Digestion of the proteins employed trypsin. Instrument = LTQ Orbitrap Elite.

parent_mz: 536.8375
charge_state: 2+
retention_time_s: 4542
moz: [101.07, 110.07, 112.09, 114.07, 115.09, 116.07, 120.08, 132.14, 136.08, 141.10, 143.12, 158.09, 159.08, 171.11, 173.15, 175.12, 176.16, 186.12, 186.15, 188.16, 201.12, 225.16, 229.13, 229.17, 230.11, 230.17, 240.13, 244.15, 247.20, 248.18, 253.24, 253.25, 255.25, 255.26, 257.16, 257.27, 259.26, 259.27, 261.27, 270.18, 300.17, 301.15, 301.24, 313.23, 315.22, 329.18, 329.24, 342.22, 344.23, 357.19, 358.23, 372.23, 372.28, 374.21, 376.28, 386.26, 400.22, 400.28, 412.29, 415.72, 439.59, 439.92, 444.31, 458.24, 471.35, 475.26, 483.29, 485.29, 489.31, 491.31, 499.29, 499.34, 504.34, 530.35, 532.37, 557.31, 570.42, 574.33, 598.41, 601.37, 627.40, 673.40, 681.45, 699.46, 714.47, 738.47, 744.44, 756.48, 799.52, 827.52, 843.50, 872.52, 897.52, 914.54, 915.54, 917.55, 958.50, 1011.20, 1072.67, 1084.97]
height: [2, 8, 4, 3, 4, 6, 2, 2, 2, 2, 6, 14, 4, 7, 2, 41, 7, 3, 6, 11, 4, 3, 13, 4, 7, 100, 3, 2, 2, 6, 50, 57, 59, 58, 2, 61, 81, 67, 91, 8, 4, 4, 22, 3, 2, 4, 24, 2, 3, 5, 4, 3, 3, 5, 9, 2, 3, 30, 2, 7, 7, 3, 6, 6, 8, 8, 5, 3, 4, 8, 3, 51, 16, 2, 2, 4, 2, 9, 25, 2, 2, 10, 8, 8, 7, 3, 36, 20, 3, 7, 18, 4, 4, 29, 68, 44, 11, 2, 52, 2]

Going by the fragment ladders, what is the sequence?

The uncharged mass of the precursor at m/z 536.8375 (2+) is 1071.660 Da.

y ladder, read from the C-terminal end, beginning with water plus a proton (19.018):
y1 175.12: +156.10 = R
y? 374.21: +199.09 = a gap that could be A + Q
y? 475.26: +101.05 = T
y? 574.33: +99.07 = V
y? 673.40: +99.07 = V
y? 744.44: +71.04 = A
Last y ion to whole peptide (MH+): 328.23 = V with the terminal +229.16

The b ladder begins at 1.007 (a proton) and is read from the N-terminus:
b1 329.24: +328.23 = V with the terminal +229.16
b2 400.28: +71.04 = A
b3 499.34: +99.06 = V
b4 598.41: +99.07 = V
b5 699.46: +101.05 = T
b6 756.48: +57.02 = G
b7 827.52: +71.04 = A
Gap from the last b ion to MH+ - H2O: 227.14 = a gap that could be A + R, or L/I + N, or Q + V

Between the cleavages of b 827.52 and y 175.12, by the precursor mass: 71.03 = A

The spectrum matches (tmt)-VAVVTGAAR, whose calculated mass is 1071.660 Da.

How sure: 0.99
Peak labels: 175.12 y1 +R; 374.21 y4 +GAA; 475.26 y5 +T; 574.33 y6 +V; 673.40 y7 +V; 744.44 y8 +A; 329.24 b1 +(tmt)-V; 400.28 b2 +A; 499.34 b3 +V; 598.41 b4 +V; 699.46 b5 +T; 756.48 b6 +G; 827.52 b7 +A; 158.09 y1-17; 229.13 y2-17; 300.17 y3-17; 357.19 y4-17; 458.24 y5-17; 557.31 y6-17; 681.45 b5-18; 738.47 b6-18; 301.24 a1; 372.28 a2; 471.35 a3; 570.42 a4; 799.52 a7; 1072.67 prec; 230.11 internal-TGA; 270.18 internal-AVV; 301.15 internal-TGAA; 329.18 internal-VTGA; 112.09 immonium R-17; 230.17 tag ion